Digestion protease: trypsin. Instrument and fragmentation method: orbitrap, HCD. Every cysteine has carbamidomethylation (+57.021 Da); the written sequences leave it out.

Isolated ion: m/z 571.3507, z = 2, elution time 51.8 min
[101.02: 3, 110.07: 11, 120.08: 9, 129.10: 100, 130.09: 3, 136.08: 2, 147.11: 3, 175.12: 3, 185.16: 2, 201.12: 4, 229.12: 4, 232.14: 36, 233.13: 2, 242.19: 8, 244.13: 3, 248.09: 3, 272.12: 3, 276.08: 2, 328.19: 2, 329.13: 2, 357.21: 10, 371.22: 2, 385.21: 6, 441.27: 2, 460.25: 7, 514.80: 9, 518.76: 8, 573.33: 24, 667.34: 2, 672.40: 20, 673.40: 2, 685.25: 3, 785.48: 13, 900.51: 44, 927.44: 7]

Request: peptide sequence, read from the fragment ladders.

The precursor ion at m/z 571.3507 carries charge 2+, so its neutral mass is 1140.687 Da.

y series, C-terminal end first, starting from the mass of water plus a proton (19.018):
y1 175.12: +156.10 = R
y2 232.14: +57.02 = G
y4 460.25: +228.11 = possibly D + L/I, or E + V, or M + P (order not shown)
y5 573.33: +113.08 = L/I
y6 672.40: +99.07 = V
y7 785.48: +113.08 = L/I
y8 900.51: +115.03 = D
Gap from the last y ion to MH+: 241.18 = possibly K + L/I (order not shown)

b fragments, read from the N-terminus, starting with one proton (1.007):
b2 242.19: +241.18 = possibly K + L/I (order not shown)
b3 357.21: +115.02 = D

From these steps alone: [241.18 Da]DLVL[228.11 Da]GR. I and L are not distinguished.

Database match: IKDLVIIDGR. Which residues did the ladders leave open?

241.18 = IK (calculated 241.179)
228.11 = ID (calculated 228.111)
The whole peptide comes to 1140.687 Da, against 1140.687 measured.

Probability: 99%
What each peak is: y1 at 175.12; internal-DL-CO at 201.12; internal-DL at 229.12; y2 at 232.14; b2 at 242.19; internal-KD at 244.13; y6-NH3^2 at 328.19; b3 at 357.21; internal-DLVI at 441.27; y4 at 460.25; y9^2 at 514.80; y5 at 573.33; y6 at 672.40; y7 at 785.48; y8 at 900.51